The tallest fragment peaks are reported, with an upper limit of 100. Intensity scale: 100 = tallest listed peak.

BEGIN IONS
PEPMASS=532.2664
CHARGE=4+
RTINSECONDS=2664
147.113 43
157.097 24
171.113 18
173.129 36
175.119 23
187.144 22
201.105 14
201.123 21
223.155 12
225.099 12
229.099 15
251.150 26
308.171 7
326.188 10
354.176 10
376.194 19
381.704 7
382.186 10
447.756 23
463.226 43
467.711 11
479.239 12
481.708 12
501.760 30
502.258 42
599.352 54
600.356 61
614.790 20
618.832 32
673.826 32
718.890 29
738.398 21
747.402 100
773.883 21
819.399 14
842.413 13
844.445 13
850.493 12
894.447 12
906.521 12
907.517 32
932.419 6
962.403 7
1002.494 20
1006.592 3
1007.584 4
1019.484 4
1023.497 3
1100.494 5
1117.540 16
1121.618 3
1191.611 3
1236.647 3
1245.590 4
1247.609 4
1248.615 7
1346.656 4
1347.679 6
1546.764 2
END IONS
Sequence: TPMLHSLTQDGTWRPGNSK (0.99)
Modified residues: none | Monoisotopic mass: 2125.0375 Da | Mass error: -0.5 ppm | Bonds covered: 9 of 18 | Organism: Mus musculus | Observed mass: 2125.036 Da | Order not shown by the fragments: T1-L4, S6-L7, G11-T12, W13-R14, P15-S18
Annotated peaks: y1 at 147.11; y5 at 502.26; y12 2+ at 673.83; y9 2+ at 501.76; y14 2+ at 773.88; y11-NH3 2+ at 614.79; a2 at 171.11; y10 at 1117.54; y7 at 844.45; y15 2+ at 842.41; b7-H2O 2+ at 381.70; y12 at 1346.66; y11 at 1245.59; y14 at 1546.76

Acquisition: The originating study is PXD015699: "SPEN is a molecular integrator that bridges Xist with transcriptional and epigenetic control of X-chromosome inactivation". organism=Mus musculus. Sample conditions: material: nuclear extract; extract: GFP-trap immunoprecipitate. Digestion protease: trypsin. Spectra were recorded on Q Exactive HF-X using HCD fragmentation.